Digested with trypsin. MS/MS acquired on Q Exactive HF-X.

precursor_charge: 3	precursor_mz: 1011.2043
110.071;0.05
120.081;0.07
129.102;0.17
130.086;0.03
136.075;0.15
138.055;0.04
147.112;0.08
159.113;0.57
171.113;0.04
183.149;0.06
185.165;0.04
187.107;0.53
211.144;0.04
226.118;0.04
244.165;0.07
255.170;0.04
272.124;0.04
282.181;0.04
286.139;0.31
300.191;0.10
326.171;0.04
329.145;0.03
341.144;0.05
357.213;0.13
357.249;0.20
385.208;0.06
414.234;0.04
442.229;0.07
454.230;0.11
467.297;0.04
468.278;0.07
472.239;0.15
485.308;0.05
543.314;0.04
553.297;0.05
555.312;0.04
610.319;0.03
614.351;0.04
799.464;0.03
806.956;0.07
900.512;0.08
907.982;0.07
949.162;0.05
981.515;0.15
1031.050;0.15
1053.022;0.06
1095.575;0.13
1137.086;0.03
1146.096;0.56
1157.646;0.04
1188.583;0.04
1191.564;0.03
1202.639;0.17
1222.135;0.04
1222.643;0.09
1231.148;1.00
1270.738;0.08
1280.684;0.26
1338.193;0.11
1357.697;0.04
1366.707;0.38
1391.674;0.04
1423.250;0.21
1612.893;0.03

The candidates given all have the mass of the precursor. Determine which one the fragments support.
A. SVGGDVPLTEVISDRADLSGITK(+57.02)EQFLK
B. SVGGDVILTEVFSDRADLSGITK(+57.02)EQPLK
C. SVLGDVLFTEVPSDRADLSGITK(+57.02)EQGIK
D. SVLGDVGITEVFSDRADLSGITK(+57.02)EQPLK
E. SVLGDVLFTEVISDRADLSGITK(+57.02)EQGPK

D. b and y ions matched to peaks: 3 for A, 19 for B, 12 for C, 24 for D and 11 for E.

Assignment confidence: probable, 90%
Peaks accounted for: 120.081 Imm-F, 129.102 y1-H2O+, 130.086 y1-NH3+, 147.112 y1+, 159.113 a2+, 171.113 int(LG), 183.149 int(PL-CO), 187.107 b2+, 211.144 int(PL), 226.118 int(QP), 272.124 int(GDV), 282.181 b3-H2O+, 286.139 int(LGD), 300.191 b3+, 329.145 int(GDVG), 357.213 b4+, 357.249 y3+, 385.208 int(VLGD), 454.230 b5-H2O+, 467.297 y4-H2O+, 468.278 y4-NH3+, 472.239 b5+, 485.308 y4+, 553.297 b6-H2O+, 610.319 b7-H2O+, 614.351 y5+, 799.464 y6+, 806.956 y14++, 900.512 y7+, 907.982 y16++, 949.162 y26+++, 981.515 y17++, 1031.050 y18++, 1095.575 y19++, 1137.086 y20-H2O++, 1146.096 y20++, 1157.646 y10+, 1202.639 y21++, 1222.135 y22-H2O++, 1222.643 y22-NH3++, 1231.148 y22++, 1270.738 y11+, 1280.684 y23++, 1357.697 y25-H2O++, 1366.707 y25++, 1423.250 y26++, 1612.893 y14+